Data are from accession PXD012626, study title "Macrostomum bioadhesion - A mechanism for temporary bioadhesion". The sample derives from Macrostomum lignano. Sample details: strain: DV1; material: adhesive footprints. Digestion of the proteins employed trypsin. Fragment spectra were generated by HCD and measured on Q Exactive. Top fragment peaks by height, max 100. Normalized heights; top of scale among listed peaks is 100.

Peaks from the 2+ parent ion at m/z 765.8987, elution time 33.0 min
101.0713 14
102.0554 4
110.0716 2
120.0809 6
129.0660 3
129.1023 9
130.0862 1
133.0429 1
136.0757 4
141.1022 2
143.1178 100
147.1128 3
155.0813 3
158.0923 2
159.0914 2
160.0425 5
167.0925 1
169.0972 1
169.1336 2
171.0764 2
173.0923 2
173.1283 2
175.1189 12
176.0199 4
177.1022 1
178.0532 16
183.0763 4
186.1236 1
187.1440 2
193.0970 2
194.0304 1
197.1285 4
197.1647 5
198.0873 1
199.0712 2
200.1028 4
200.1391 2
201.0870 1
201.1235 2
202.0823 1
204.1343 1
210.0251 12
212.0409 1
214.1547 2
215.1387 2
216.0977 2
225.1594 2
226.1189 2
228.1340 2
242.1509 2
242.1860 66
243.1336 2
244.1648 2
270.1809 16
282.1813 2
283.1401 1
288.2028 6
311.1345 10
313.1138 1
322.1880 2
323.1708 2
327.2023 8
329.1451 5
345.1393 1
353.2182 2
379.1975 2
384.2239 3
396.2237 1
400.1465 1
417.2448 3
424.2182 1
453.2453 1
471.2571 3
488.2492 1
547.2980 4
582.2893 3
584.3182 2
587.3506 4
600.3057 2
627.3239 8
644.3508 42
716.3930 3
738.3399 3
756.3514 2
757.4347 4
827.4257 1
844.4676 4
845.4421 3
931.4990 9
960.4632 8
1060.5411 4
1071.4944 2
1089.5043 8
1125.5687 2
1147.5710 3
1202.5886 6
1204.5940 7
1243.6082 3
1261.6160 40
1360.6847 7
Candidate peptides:
1. (+57.02)-IVGGSESSLPPQFR (highly likely, 85%)
2. something unlisted (less likely, 15%)
Mods: carbamidomethylation on the N-terminus | Mass error: -0.6 ppm | Cleavages seen: 12 of 13 | Precursor neutral mass: 1529.783 Da
Matched peaks:
101.0713: Imm-Q
102.0554: Imm-E
120.0809: Imm-F
143.1178: a1
158.0923: y1-NH3
173.1283: SL-CO internal
175.1189: y1
201.1235: SL internal
202.0823: GGS internal
226.1189: PQ internal
242.1860: a2
270.1809: b2
322.1880: y2
323.1708: PPQ internal
327.2023: b3
384.2239: b4
453.2453: b5-H2O
471.2571: b5
547.2980: y4
582.2893: b6-H2O
627.3239: y5-NH3
644.3508: y5
756.3514: b8-H2O
757.4347: y6
844.4676: y7
931.4990: y8
1060.5411: y9
1147.5710: y10
1204.5940: y11
1243.6082: y12-H2O
1261.6160: y12
1360.6847: y13